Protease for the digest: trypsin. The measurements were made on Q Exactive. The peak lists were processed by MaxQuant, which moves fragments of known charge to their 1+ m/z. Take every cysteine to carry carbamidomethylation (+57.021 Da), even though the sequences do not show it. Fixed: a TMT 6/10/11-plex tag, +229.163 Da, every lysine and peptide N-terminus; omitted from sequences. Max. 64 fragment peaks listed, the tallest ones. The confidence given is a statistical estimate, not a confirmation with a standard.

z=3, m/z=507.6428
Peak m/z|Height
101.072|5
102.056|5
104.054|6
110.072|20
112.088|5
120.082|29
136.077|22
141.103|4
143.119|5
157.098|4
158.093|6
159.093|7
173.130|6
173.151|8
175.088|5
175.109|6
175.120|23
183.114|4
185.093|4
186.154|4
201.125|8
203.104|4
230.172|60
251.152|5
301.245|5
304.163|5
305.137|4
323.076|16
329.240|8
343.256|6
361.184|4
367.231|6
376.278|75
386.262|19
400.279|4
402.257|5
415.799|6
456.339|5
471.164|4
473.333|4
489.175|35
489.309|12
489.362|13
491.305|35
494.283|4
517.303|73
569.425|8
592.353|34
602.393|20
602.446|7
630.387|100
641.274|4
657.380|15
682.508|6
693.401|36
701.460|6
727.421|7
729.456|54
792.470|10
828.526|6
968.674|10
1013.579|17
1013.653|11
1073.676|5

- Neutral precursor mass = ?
  Neutral mass = 3 × (m/z − 1.00728) = 1519.907 Da.

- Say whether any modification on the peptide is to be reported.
  No.

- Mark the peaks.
  630.387	b4
376.278	y1
517.303	b3
230.172	cleaved tag
729.456	b5
693.401	y4
491.305	y2
592.353	y3
602.393	a4
386.262	b2
489.309	a3
792.470	y5
201.125	internal VT
329.240	b1
828.526	b6
104.054	imm(M)
173.130	internal VT-CO
701.460	a5
175.109	internal TT-CO
301.245	a1
185.093	internal TT-H2O
183.114	internal VT-H2O
203.104	internal TT

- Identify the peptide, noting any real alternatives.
  VGMIVVTTDK [99%]